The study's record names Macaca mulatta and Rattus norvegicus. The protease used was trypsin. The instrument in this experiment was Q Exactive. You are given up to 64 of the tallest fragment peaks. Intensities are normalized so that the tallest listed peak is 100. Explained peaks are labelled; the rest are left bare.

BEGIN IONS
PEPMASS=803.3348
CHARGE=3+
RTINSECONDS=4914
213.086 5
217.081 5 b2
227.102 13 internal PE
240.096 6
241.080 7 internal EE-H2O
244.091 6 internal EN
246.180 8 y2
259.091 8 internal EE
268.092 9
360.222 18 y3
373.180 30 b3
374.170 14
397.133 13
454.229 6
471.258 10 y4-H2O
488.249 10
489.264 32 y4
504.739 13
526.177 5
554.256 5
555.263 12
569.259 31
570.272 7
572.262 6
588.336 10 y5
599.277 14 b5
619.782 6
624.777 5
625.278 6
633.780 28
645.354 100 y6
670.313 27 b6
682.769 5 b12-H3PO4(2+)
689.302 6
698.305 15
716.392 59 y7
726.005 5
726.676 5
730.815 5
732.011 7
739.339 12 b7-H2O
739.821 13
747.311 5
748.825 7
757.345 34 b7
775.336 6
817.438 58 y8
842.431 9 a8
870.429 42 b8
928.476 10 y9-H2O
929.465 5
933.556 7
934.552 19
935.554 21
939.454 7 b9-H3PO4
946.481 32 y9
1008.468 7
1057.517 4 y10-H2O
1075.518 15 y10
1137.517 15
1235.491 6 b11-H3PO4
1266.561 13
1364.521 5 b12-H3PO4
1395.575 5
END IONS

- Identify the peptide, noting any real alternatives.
  SERPEASLS[+79.9663]S[+79.9663]EEETAGVENVK
Posterior probability: 0.99

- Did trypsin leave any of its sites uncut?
  Missed cleavages: none.

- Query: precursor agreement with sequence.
  m/z calculated: 803.3349. Resulting error: -0.1 ppm.

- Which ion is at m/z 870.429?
  What appears at m/z 870.429 is b8, namely the first 8 residues (SERPEASL), charge 1+.